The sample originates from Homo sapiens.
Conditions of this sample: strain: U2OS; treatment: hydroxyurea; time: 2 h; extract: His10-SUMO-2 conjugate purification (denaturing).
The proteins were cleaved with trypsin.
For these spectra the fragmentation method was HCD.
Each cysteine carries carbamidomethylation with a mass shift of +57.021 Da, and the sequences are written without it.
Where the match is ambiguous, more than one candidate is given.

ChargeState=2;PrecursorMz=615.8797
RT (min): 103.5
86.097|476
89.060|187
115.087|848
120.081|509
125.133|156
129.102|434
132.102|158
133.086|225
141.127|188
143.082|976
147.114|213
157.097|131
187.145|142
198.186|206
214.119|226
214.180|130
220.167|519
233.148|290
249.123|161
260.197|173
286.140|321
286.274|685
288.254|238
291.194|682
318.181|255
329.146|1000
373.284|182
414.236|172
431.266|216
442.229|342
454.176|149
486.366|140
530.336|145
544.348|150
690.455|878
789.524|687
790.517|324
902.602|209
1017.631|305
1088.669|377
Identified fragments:
| m/z | ion |
|---|---|
| 147.114 | y1 +K |
| 260.197 | y2 +L |
| 373.284 | y3 +L |
| 486.366 | y4 +L |
| 690.455 | y6 +GF |
| 789.524 | y7 +V |
| 902.602 | y8 +L |
| 1017.631 | y9 +D |
| 1088.669 | y10 +A |
| 143.082 | b1 +[Carbamyl]-V |
| 214.119 | b2 +A |
| 329.146 | b3 +D |
| 442.229 | b4 +L |
| 129.102 | y1-H2O |
| 115.087 | a1 |
| 414.236 | a4 |
| 157.097 | internal VG |
| 318.181 | internal GFL |
| 431.266 | internal GFLL |
| 86.097 | immonium L/I |
| 120.081 | immonium F |
Possible sequences:
1) [Carbamyl]-VADLVGFLLLK | confident
Chemical formula: C59H99N13O15 | Intensity explained: 63% | Bonds covered: 9 of 10 | Protein match: Melanoma-associated antigen 1 (MAGEA1, P43355) | Organism: Homo sapiens